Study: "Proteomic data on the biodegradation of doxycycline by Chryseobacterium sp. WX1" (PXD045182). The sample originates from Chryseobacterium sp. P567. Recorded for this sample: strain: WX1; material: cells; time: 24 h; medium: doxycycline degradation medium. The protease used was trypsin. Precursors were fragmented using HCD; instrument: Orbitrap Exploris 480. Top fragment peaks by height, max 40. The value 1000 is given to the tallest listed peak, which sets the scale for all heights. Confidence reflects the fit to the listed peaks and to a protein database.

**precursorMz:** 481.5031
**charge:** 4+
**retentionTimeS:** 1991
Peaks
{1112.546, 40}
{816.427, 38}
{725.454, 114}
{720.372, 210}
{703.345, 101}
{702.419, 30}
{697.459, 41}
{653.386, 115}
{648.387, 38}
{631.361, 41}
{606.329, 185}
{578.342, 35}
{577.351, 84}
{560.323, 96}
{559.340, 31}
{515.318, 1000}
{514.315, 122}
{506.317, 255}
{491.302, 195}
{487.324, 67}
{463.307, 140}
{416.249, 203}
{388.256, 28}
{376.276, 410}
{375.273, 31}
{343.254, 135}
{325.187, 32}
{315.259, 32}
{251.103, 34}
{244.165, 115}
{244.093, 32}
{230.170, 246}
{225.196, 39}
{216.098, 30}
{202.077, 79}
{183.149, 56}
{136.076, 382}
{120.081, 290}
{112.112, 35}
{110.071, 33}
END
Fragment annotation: y_1 376.276; y_2 463.307; y_3 577.351; y_4 648.387; b_1 343.254; b_2 506.317; b_3 653.386; b_7 1112.546; y_3-H2O 559.340; y_3-NH3 560.323; y_4-NH3 631.361; a_1 315.259; int TN 216.098; int NE 244.093; immonium F 120.081; immonium Y 136.076; intact tag 230.170
Hits:
* [+229.1629]-LYFTNEDYANSK[+229.1629]	99%
Modifications: a TMT 6/10/11-plex tag on the N-terminus and a TMT 6/10/11-plex tag on K12; Formula: C82[13C]8H133N17[15N]2O27; Observed mass: 1921.983 Da